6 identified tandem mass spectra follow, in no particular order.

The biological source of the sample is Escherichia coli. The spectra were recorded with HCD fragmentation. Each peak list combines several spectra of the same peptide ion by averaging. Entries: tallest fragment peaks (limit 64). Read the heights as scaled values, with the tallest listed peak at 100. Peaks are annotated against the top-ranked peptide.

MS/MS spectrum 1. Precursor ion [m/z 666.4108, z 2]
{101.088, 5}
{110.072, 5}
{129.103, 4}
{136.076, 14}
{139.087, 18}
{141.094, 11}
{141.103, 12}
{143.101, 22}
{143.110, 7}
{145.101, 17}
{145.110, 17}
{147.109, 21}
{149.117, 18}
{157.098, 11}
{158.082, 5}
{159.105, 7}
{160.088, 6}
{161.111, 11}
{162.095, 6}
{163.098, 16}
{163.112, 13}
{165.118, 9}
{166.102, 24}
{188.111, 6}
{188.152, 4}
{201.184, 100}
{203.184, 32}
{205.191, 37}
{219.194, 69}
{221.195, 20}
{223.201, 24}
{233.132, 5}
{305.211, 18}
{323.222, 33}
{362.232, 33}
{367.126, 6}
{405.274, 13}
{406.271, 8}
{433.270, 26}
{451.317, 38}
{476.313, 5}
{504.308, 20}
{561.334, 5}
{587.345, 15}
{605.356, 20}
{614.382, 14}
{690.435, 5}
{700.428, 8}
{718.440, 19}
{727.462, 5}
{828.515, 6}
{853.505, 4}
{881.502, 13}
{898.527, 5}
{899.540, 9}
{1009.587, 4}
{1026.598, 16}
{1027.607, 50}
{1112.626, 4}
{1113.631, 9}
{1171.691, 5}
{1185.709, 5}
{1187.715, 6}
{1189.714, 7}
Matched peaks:
imm Y	136.076
intact tag	305.211
b1	362.232
a2	405.274
b2	433.270
y1	451.317
a3	476.313
b3	504.308
b4-H2O	587.345
b4	605.356
y2	614.382
a5	690.435
b5-H2O	700.428
b5	718.440
y3	727.462
y4	828.515
a6	853.505
b6	881.502
y5	899.540
Top candidate: [+304.2054]-GAATLYK[+304.2054] - secure, 99%

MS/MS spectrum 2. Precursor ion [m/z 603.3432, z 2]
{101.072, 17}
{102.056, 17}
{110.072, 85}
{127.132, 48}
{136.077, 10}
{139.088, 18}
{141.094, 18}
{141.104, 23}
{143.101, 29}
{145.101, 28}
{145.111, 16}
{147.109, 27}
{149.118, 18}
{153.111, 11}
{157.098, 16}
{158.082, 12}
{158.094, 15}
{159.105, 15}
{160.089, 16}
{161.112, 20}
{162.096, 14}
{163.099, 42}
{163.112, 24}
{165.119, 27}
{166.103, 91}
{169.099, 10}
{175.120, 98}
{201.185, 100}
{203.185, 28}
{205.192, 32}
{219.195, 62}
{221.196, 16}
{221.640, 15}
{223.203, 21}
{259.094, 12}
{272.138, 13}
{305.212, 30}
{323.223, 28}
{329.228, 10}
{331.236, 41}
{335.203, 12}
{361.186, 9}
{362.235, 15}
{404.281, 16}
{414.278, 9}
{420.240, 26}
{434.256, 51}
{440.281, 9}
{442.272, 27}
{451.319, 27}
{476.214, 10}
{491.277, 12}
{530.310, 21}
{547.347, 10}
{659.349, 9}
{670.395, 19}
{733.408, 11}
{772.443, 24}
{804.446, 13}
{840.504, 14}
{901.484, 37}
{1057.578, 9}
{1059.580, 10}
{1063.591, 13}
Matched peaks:
imm E	102.056
y1-NH3	158.094
y1	175.120
y2-NH3	272.138
intact tag	305.212
b1	434.256
y5	530.310
b2	547.347
y6	659.349
b4	733.408
y7	772.443
b5	804.446
Top candidate: [+304.2054]-ELEGALNR - secure, 99%

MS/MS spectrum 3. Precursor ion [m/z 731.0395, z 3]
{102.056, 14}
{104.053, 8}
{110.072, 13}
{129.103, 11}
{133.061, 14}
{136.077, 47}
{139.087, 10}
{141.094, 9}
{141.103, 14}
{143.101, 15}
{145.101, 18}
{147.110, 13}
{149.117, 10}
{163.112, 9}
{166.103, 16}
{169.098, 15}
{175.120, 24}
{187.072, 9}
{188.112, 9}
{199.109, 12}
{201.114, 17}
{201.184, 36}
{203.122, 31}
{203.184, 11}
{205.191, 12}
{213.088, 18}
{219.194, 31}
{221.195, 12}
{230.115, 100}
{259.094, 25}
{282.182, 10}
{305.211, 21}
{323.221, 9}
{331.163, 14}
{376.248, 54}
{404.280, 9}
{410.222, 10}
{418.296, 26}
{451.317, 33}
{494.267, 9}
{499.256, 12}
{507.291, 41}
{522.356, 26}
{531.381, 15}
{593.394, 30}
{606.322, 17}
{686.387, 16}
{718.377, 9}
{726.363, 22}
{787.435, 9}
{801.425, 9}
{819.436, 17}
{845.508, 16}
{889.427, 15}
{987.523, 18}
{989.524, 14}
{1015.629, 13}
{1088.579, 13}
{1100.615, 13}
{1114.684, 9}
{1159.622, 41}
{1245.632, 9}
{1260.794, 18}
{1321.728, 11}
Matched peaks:
imm M	104.053
y1	133.061
y2-NH3	213.088
y2	230.115
int PAL	282.182
intact tag	305.211
y3	331.163
b1	376.248
y5-H2O	499.256
b2	507.291
b4	718.377
b5-H2O	801.425
b5	819.436
b7	987.523
b8	1100.615
Top candidate: [+304.2054]-AMPNTPALVN[+0.9840]AGMTSVTPN - secure, 99%

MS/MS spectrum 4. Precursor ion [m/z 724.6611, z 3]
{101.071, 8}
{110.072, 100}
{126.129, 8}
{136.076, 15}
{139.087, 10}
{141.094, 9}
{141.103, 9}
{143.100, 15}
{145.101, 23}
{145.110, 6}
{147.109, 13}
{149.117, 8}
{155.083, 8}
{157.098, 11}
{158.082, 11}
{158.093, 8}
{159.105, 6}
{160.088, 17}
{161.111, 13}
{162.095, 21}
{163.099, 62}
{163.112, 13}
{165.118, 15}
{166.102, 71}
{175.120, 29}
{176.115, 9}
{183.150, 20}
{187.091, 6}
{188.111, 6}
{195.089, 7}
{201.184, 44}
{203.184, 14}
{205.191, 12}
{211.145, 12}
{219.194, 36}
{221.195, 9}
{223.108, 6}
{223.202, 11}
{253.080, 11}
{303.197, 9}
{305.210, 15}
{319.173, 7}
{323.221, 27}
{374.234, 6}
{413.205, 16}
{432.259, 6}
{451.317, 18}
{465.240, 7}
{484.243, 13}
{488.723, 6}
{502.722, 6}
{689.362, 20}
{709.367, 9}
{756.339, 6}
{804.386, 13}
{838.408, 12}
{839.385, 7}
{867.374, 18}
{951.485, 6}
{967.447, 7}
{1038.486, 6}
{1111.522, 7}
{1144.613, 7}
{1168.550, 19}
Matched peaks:
imm Q	101.071
imm H	110.072
imm Y	136.076
y1-NH3	158.093
y3^2+	160.088
y1	175.120
intact tag	305.210
y3	319.173
y4	432.259
b1	465.240
b6^2+	502.722
y6	709.367
y7	838.408
a5	839.385
b5	867.374
y8	951.485
y9	1111.522
y10	1168.550
Top candidate: [+304.2054]-C[+57.0215]GC[+57.0215]GQHGC[+57.0215]IENYLSGR - secure, 99%

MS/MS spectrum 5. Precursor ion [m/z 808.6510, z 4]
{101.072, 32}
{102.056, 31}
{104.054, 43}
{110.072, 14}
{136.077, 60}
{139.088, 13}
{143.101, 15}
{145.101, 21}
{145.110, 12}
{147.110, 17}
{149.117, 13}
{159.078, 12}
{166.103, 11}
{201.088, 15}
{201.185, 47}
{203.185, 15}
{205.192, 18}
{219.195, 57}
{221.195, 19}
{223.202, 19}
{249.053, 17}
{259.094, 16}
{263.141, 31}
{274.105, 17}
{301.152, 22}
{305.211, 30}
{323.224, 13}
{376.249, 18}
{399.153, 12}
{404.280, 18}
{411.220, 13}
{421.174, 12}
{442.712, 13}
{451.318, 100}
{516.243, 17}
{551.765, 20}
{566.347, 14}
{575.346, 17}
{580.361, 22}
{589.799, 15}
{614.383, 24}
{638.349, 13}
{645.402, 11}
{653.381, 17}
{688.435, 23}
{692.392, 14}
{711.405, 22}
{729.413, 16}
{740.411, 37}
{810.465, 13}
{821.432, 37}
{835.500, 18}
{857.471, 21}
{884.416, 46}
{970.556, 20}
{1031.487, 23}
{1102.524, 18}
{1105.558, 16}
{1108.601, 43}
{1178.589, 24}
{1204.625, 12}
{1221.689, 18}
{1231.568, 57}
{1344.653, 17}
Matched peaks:
imm Q	101.072
imm E	102.056
imm M	104.054
int ASD	274.105
intact tag	305.211
b1	376.249
int FASD	421.174
y1	451.318
y2	566.347
y3	653.381
b4	692.392
y4	740.411
b5	821.432
b8	1178.589
y10-H2O	1344.653
Top candidate: [+304.2054]-ASTQELEDMASALFASDFSSVSSDK[+304.2054] - probable, 90%

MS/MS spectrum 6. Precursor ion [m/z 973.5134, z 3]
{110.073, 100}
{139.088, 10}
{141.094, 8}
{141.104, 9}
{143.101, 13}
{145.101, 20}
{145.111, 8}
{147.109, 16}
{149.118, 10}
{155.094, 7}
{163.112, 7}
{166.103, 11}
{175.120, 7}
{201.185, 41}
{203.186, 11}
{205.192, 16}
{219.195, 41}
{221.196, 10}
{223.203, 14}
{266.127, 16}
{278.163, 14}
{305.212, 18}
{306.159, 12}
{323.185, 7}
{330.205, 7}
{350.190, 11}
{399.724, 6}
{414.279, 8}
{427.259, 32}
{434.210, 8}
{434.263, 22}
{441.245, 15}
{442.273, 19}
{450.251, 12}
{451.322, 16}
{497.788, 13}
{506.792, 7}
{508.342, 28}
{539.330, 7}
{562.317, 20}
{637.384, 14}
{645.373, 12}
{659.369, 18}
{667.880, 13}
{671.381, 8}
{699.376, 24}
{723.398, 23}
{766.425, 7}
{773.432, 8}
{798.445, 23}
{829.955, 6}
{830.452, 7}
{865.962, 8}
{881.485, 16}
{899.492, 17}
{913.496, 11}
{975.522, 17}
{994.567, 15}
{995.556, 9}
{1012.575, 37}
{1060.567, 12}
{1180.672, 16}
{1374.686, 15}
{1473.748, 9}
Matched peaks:
imm H	110.073
int QH	266.127
intact tag	305.212
int PAH	306.159
b3^2+	350.190
b4^2+	399.724
int PAHQ	434.210
b1	434.263
b5-H2O^2+	441.245
b5^2+	450.251
y1	451.322
b6-H2O^2+	497.788
b6^2+	506.792
y2	508.342
b2	562.317
y3	637.384
b9^2+	659.369
a3	671.381
b3	699.376
b10^2+	723.398
y4	766.425
b4	798.445
b12^2+	829.955
b12^2+ isotope	830.452
b5-H2O	881.485
b5	899.492
y5	913.496
b6-H2O	994.567
b6-NH3	995.556
b6	1012.575
y6	1060.567
b8	1180.672
y9	1374.686
y10	1473.748
Top candidate: [+304.2054]-EQHVTIPAHQVNAEFFEEGK[+304.2054] - secure, 99%